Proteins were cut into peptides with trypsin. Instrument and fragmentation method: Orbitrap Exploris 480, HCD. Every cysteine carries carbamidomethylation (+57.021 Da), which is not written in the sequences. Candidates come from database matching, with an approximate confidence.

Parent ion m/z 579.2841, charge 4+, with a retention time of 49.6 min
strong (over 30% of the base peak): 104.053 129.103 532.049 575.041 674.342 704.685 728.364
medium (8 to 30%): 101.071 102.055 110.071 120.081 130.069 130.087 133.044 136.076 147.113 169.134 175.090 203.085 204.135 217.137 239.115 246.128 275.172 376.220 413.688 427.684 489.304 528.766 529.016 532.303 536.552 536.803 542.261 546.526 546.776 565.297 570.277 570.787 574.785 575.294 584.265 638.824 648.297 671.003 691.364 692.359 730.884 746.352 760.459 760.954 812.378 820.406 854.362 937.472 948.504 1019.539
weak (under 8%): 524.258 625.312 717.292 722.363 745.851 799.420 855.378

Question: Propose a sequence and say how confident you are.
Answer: MATHFEHLAEQAKESDITAGK (confident)

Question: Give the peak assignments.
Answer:
imm Q: 101.071
imm E: 102.055
imm M: 104.053
imm H: 110.071
imm F: 120.081
y1-H2O: 129.103
y1-NH3: 130.087
y1: 147.113
a2: 175.090
b2: 203.085
y2: 204.135
TH internal: 239.115
y3: 275.172
y4: 376.220
b7²⁺: 427.684
y5: 489.304
y19⁴⁺: 528.766
y19⁴⁺ 13C: 529.016
y20⁴⁺: 546.526
y20⁴⁺ 13C: 546.776
y11-H2O²⁺: 565.297
precursor-H2O⁴⁺: 574.785
precursor-H2O⁴⁺ 13C: 575.041
precursor-H2O⁴⁺ 13C2: 575.294
b10²⁺: 584.265
y17³⁺: 625.312
y12²⁺: 638.824
b11²⁺: 648.297
y18³⁺: 671.003
y13²⁺: 674.342
y7: 691.364
y19³⁺: 704.685
y20³⁺: 728.364
y14²⁺: 730.884
y15²⁺: 799.420
b14²⁺: 812.378
y8: 820.406
b7: 854.362
y17²⁺: 937.472
y9: 948.504
y10: 1019.539